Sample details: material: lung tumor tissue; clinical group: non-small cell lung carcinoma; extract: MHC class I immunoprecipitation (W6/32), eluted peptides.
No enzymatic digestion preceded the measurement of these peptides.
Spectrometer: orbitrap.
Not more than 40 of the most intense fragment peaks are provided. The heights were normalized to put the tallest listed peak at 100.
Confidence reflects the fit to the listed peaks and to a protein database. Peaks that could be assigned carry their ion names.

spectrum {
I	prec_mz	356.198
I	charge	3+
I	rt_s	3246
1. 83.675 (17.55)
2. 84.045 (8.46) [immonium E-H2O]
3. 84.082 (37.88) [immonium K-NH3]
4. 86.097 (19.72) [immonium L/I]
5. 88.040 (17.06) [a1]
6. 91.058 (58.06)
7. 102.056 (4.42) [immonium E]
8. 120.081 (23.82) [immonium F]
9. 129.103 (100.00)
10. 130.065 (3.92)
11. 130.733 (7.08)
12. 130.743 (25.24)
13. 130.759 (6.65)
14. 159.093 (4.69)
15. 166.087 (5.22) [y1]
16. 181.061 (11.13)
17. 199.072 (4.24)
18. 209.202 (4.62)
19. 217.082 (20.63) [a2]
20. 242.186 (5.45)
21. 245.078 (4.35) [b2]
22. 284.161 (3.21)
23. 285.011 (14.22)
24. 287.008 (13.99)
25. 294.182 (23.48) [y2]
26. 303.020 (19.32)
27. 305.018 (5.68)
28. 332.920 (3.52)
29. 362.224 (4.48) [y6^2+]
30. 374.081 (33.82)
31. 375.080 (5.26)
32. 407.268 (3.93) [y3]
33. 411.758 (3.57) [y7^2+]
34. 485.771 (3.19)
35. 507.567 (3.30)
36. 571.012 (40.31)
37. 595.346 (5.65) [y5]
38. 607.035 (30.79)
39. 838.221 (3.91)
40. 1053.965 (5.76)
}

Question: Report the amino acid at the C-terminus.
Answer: That is phenylalanine (F).

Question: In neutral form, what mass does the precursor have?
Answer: Take the m/z, subtract 1.00728, multiply what remains by 3, and you get 1065.572 Da.

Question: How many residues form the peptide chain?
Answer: 9 residues in total.

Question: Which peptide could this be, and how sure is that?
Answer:
1. DEVKSTIKF	99%

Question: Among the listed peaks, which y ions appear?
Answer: y1, y2, y3, y5, y6 and y7.

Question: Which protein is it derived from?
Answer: Large ribosomal subunit protein uL1 (RPL10A, P62906), residues 149 to 157.

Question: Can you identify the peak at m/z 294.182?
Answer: m/z 294.182 is identified as y2, representing the last 2 residues (KF), charge 1+.